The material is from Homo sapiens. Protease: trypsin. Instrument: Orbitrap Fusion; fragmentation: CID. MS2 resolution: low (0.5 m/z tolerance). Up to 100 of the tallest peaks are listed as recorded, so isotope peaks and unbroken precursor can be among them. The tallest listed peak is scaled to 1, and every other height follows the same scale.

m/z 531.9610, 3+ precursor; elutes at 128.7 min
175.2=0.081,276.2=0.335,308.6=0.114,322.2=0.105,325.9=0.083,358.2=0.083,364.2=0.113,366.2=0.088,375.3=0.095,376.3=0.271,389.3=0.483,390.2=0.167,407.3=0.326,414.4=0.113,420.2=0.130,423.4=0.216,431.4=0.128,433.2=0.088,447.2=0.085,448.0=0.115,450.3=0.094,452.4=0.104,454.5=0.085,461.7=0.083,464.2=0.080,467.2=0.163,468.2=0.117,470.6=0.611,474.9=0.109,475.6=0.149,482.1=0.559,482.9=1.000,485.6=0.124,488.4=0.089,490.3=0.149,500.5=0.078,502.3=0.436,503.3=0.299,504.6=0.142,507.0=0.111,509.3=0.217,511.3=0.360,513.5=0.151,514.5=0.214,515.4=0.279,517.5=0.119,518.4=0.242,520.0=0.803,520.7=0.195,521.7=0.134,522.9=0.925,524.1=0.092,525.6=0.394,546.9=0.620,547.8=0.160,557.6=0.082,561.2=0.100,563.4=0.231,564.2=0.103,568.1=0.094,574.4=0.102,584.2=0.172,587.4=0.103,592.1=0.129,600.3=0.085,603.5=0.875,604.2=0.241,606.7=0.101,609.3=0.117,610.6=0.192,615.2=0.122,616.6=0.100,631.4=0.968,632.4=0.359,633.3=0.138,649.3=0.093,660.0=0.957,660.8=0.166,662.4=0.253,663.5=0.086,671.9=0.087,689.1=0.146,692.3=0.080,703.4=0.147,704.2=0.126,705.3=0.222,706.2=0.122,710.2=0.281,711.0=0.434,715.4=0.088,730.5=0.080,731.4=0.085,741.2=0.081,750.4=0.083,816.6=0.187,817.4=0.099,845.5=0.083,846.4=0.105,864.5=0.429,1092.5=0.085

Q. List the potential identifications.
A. [+229.1629]-FGEVSDVEIITR, firm

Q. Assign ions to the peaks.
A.
  175.2 y1
  276.2 y2
  389.3 y3
  390.2 y3 M+1
  423.4 y7++
  482.1 b7++
  502.3 y4
  546.9 b8++
  563.4 b3
  564.2 b3 M+1
  603.5 b9++
  609.3 y11++
  631.4 y5
  632.4 y5 M+1
  660.0 b10++
  662.4 b4
  663.5 b4 M+1
  730.5 y6
  731.4 b5-H2O
  845.5 y7
  864.5 b6
  1092.5 b8

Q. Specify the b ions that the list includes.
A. b3, b4, b6, b7, b8, b9 and b10.

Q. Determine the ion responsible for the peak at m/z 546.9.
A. That's b8++ at m/z 546.9, in other words the first 8 residues (FGEVSDVE), charge 2+.